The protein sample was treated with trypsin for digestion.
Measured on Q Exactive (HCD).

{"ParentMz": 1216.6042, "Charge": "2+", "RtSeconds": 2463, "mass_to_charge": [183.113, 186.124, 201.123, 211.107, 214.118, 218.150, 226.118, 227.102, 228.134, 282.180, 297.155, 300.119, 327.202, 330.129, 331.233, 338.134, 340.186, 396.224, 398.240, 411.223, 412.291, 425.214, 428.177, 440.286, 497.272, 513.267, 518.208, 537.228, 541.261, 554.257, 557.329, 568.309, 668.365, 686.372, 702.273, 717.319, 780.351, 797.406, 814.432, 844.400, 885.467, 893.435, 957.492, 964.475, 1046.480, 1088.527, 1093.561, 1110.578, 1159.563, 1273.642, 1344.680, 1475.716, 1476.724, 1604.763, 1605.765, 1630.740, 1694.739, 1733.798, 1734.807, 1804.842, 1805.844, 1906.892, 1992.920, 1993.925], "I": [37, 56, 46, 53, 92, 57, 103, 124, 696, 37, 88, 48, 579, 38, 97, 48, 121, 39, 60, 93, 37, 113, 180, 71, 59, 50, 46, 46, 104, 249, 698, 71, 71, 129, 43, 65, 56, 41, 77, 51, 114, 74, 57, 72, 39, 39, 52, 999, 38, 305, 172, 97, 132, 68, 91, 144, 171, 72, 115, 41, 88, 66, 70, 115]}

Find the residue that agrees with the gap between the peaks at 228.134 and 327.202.
Gap of 99.068 observed, consistent with residue mass 99.068 for valine (V).

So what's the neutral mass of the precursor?
Applying (m/z − 1.00728) × 2 yields 2431.194 Da.

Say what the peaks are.
* 218.150 = y2 +AK
* 331.233 = y3 +L
* 557.329 = y5 +PE
* 686.372 = y6 +E
* 814.432 = y7 +Q
* 885.467 = y8 +A
* 1110.578 = y10 +PQ
* 1273.642 = y11 +Y
* 1344.680 = y12 +A
* 1475.716 = y13 +M
* 1604.763 = y14 +E
* 1733.798 = y15 +E
* 1804.842 = y16 +A
* 1992.920 = y18 +ST
* 228.134 = b2 +IN
* 327.202 = b3 +V
* 440.286 = b4 +I
* 957.492 = b9
* 1088.527 = b10 +M
* 1159.563 = b11 +A
* 201.123 = y2-NH3
* 668.365 = y6-H2O
* 797.406 = y7-NH3
* 1093.561 = y10-NH3
* 211.107 = b2-NH3
* 412.291 = a4
* 186.124 = internal NV-CO
* 214.118 = internal NV
* 226.118 = internal PQ
* 227.102 = internal EP
* 297.155 = internal PQA
* 330.129 = internal AEE
* 340.186 = internal PEL
* 411.223 = internal PELA
* 425.214 = internal PQAQ
* 554.257 = internal PQAQE
* 1476.724 = y13+i
* 1605.765 = y14+i
* 1734.807 = y15+i
* 1805.844 = y16+i
* 1993.925 = y18+i

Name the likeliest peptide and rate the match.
{"INVISTAEEMAYPQAQEPELAK": "confident"}

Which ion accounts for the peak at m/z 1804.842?
The identity of the m/z 1804.842 peak is y16: the last 16 residues (AEEMAYPQAQEPELAK), charge 1+.